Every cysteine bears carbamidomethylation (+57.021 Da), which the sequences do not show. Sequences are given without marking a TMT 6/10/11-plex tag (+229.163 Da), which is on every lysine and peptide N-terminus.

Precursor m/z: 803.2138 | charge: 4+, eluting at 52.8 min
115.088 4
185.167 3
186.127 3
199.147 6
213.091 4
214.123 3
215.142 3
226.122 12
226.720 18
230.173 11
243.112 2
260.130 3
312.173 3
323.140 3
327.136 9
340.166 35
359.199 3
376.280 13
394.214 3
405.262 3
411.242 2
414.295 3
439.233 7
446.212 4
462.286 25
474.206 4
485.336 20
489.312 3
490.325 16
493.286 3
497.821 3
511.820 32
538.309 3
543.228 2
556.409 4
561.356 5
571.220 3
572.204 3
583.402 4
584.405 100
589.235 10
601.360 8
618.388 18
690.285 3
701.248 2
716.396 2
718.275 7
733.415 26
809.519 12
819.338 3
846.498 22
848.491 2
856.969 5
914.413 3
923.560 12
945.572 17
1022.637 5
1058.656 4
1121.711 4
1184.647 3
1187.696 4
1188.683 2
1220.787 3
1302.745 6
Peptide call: LAAVPQNVVVLTPDNFDEIVLDQNK
Probability: 99%
Alternatives: -
Formula: C139[13C]8H239N33[15N]2O44 | Calculated mass: 3208.7749 Da | Precursor neutral mass: 3208.826 Da | Residues whose order the peaks leave open: L1-A2, P5-Q6, L11-F16
Explained peaks: 186.127 (int(NV-CO)); 199.147 (int(VV)); 213.091 (int(PD)); 214.123 (int(NV)); 215.142 (int(LT)); 226.122 (int(PQ)); 230.173 (tag ion); 243.112 (int(QN)); 327.136 (int(PDN)); 340.166 (int(PQN)); 376.280 (y1); 414.295 (b2); 439.233 (int(VPQN)); 474.206 (int(PDNF)); 485.336 (b3); 490.325 (y2); 538.309 (int(PQNVV)); 556.409 (a4); 584.405 (b4); 589.235 (int(PDNFD)); 601.360 (y3-NH3); 618.388 (y3); 716.396 (y4-NH3); 718.275 (int(PDNFDE)); 733.415 (y4); 809.519 (b6); 846.498 (y5); 923.560 (b7); 945.572 (y6); 1022.637 (b8); 1058.656 (y7); 1121.711 (b9); 1187.696 (y8); 1188.683 (y8 isotope); 1220.787 (b10); 1302.745 (y9)

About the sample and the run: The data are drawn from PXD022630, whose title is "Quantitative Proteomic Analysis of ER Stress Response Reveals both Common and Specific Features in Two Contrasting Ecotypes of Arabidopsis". The sample was obtained from Arabidopsis thaliana. Conditions of this sample: material: whole seedlings. The sample was digested using trypsin. Recorded with HCD fragmentation (instrument: Q Exactive).